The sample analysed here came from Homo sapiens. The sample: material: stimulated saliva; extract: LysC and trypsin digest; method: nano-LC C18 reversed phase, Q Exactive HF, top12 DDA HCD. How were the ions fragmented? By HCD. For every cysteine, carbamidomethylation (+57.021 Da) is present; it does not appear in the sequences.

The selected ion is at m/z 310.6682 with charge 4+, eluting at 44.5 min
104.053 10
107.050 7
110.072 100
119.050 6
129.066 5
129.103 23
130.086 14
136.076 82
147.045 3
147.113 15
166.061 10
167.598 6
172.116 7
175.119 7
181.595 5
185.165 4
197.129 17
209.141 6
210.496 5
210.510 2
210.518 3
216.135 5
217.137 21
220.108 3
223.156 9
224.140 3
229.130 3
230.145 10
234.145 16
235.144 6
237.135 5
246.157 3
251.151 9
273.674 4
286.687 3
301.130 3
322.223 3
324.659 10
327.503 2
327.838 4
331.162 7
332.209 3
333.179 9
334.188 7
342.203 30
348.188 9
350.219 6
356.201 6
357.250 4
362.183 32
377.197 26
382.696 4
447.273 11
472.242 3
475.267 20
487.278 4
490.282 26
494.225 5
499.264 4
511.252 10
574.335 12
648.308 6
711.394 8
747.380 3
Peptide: EIHIVHYNSK [very strong, 99%]
Elemental formula: C56H86N16O16
Theoretical neutral mass: 1238.6408 Da
Share of listed intensity explained: 62%
Protein match: Carbonic anhydrase 6 (CA6, P23280)
Protein's organism: Homo sapiens
Marked peaks:
104.053 10 n/a
107.050 7 n/a
110.072 100 H immonium
119.050 6 n/a
129.066 5 n/a
129.103 23 y1-H2O
130.086 14 y1-NH3
136.076 82 Y immonium
147.045 3 n/a
147.113 15 y1
166.061 10 n/a
167.598 6 n/a
172.116 7 n/a
175.119 7 n/a
181.595 5 b3-H2O 2+
185.165 4 n/a
197.129 17 n/a
209.141 6 internal-VH-CO
210.496 5 n/a
210.510 2 n/a
210.518 3 n/a
216.135 5 y2-H2O
217.137 21 n/a
220.108 3 n/a
223.156 9 internal-IH-CO
224.140 3 n/a
229.130 3 n/a
230.145 10 n/a
234.145 16 y2
235.144 6 n/a
237.135 5 internal-VH
246.157 3 n/a
251.151 9 internal-IH
273.674 4 n/a
286.687 3 n/a
301.130 3 internal-HY
322.223 3 n/a
324.659 10 y5 2+
327.503 2 n/a
327.838 4 n/a
331.162 7 y3-NH3
332.209 3 n/a
333.179 9 y8 3+
334.188 7 n/a
342.203 30 n/a
348.188 9 y3
350.219 6 internal-HIV
356.201 6 b6-H2O 2+
357.250 4 n/a
362.183 32 b3-H2O
377.197 26 n/a
382.696 4 n/a
447.273 11 n/a
472.242 3 n/a
475.267 20 b4-H2O
487.278 4 internal-HIVH
490.282 26 n/a
494.225 5 y4-NH3
499.264 4 y8 2+
511.252 10 y4
574.335 12 b5-H2O
648.308 6 y5
711.394 8 b6-H2O
747.380 3 y6